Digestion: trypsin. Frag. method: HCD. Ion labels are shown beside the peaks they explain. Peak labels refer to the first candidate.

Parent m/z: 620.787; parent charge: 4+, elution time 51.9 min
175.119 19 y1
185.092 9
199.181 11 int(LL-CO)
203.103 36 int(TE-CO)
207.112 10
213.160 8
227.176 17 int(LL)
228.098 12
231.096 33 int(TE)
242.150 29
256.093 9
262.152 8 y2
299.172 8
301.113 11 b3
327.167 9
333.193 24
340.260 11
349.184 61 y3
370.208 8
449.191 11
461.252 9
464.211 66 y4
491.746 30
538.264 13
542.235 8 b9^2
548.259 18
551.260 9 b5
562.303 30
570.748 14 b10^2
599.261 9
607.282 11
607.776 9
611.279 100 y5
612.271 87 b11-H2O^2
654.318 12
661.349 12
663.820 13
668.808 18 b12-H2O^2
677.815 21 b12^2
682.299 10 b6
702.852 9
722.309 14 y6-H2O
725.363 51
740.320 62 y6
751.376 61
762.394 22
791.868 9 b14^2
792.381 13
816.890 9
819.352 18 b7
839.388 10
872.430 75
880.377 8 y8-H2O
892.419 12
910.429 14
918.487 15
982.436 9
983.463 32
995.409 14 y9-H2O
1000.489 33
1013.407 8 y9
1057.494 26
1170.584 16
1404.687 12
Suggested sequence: GDQLHMHYTGTLLDGTEFDSSR
How sure: very strong
Alternatives: none
Mods: none
Molecular formula: C105H158N30O38S
Explained intensity: 48%
Cleavages seen: 15 of 21
Residues whose order the peaks leave open: G1-Q3, L4-H5, Y8-T9, T11-L12, G15-T16
Probably mixed in: AGIQFYTQWK, charge 2, m/z 621.32; its peaks: b3 242.150, y2 333.193, b4 370.208, y3 461.252, y4 562.303, y5 725.363, y6 872.430, y7 1000.489